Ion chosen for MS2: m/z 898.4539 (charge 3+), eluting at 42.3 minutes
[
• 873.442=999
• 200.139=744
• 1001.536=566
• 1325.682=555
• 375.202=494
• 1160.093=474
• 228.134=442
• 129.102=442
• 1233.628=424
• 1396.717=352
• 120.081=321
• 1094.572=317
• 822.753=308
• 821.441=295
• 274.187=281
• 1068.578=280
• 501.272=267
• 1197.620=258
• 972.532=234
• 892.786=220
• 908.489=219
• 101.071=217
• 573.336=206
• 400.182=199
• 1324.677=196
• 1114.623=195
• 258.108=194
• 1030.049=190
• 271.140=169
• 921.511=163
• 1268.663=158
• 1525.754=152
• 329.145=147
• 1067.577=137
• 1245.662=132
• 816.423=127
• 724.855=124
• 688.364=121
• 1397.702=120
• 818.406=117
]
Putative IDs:
1) NLFMEDKSIIQEMIKGQDVAEVR | strong
Molecular formula: C116H193N31O38S2; Precursor mass error: -6.1 ppm; Bond coverage: 14 of 22; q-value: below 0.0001; From protein: GreA/GreB family elongation factor (Amuc_0531, B2UNZ9); Organism: Akkermansia muciniphila; Precursor neutral mass: 2692.340 Da; Stretches of unproven order: N1-L2, S8-E12, V19-E21, V22-R23
Peak assignments:
* 274.19 = y2
* 573.34 = y5
* 688.36 = y6
* 816.42 = y7
* 873.44 = y8
* 1001.54 = y9
* 501.27 = y9++
* 1114.62 = y10
* 1245.66 = y11
* 908.49 = y16++
* 972.53 = y17++
* 1030.05 = y18++
* 1094.57 = y19++
* 1160.09 = y20++
* 1233.63 = y21++
* 822.75 = y21+++
* 228.13 = b2
* 375.20 = b3
* 724.86 = b12++
* 200.14 = a2
* 892.79 = prec-NH3+++
* 258.11 = int. QE
* 101.07 = imm. Q
* 120.08 = imm. F
Another precursor seems to contribute: AAQEAGAEFVGFEDLIK [z=2] - b3 271.14, b4 400.18, y7 821.44, y9 1067.58, y12 1324.68

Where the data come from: The biological material was derived from Akkermansia muciniphila ATCC BAA-835. Experimental condition: strain: MucT (ATCC BAA-835); material: cells; medium: basal medium; treatment: vehicle control; time: 21 h. Digest: trypsin. Acquired on Orbitrap Exploris 480 with HCD.